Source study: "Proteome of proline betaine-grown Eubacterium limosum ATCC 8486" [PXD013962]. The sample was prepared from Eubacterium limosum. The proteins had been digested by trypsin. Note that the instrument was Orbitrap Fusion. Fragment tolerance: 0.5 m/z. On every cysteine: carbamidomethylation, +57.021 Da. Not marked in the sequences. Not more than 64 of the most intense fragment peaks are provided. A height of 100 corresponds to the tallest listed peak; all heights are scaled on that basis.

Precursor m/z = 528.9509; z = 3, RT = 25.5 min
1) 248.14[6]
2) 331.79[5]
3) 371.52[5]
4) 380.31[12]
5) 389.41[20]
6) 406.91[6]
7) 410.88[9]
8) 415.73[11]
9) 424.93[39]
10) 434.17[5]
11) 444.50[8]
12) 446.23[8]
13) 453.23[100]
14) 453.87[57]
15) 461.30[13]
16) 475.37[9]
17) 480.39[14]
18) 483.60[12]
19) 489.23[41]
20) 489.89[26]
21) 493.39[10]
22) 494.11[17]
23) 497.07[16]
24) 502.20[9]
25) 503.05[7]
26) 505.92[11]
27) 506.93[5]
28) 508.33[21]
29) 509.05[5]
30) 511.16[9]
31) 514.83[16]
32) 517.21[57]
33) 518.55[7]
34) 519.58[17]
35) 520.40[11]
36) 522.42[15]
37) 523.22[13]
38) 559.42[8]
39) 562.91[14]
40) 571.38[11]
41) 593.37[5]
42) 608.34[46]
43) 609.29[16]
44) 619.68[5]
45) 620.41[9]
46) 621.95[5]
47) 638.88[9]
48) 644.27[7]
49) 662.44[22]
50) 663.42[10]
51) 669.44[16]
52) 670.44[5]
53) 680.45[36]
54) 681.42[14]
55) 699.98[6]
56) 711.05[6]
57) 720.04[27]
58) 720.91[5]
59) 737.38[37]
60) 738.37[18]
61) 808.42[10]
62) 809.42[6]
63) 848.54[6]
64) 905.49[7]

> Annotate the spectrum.
m/z 248.14: y2
m/z 331.79: b7-H2O²⁺
m/z 380.31: b8-H2O²⁺
m/z 389.41: b8²⁺
m/z 424.93: b9²⁺
m/z 453.23: y8²⁺
m/z 461.30: y4
m/z 489.23: b10²⁺
m/z 497.07: y9²⁺
m/z 562.91: b11²⁺
m/z 593.37: b6
m/z 608.34: y5
m/z 609.29: y5 M+1
m/z 669.44: b13²⁺
m/z 680.45: b7
m/z 681.42: b7 M+1
m/z 711.05: b14-H2O²⁺
m/z 720.04: b14²⁺
m/z 737.38: y6
m/z 738.37: y6 M+1
m/z 808.42: y7
m/z 809.42: y7 M+1
m/z 848.54: b9
m/z 905.49: y8

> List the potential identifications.
ALHGLTSPAEFNVTK (prob. 0.99)

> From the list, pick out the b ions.
b6, b7, b8, b9, b10, b11, b13 and b14.

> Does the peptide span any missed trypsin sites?
None present.

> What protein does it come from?
Sn-glycerol-1-phosphate dehydrogenase (PTZ04_00180, A0ABT5UIC9), residues 404 to 418; the same sequence is also encoded elsewhere (other genes: 2).

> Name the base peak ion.
The m/z 453.23 peak is y8²⁺, meaning the last 8 residues (PAEFNVTK), charge 2+.